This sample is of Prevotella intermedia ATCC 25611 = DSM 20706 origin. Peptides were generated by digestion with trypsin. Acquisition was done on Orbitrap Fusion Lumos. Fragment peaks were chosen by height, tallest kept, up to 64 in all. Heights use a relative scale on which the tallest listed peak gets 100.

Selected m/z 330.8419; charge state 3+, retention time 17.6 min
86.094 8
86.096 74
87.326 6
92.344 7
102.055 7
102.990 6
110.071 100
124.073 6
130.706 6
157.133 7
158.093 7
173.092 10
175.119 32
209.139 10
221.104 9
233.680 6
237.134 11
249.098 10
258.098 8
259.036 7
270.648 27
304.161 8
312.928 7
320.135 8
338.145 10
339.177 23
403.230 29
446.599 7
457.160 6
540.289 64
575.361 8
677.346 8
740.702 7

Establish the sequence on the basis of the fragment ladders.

A precursor at m/z 330.8419 with charge 3+ means a neutral mass of 989.504 Da.

With water plus a proton (19.018) as the starting point, the y ladder from the C-terminus reads:
y1 175.119: +156.101 = R
y2 304.161: +129.042 = E
y3 403.230: +99.069 = V
y4 540.289: +137.059 = H
y5 677.346: +137.057 = H
Last y ion to whole peptide (MH+): 313.17 = a gap that this step does not resolve

The steps fix [313.17]HHVER, where a mass stands for residues that they leave open.

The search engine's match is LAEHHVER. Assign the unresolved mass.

313.17 = LAE (calculated 313.164)
The peptide's calculated mass is 989.504 Da.

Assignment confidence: 0.99
Fragment ions: 86.096 [immonium L/I] | 102.055 [immonium E] | 110.071 [immonium H] | 157.133 [a2] | 158.093 [y1-NH3] | 175.119 [y1] | 209.139 [internal-HV-CO] | 237.134 [internal-HV] | 270.648 [y4²⁺] | 304.161 [y2] | 320.135 [internal-AEH-H2O] | 338.145 [internal-AEH] | 339.177 [y5²⁺] | 403.230 [y3] | 540.289 [y4] | 677.346 [y5]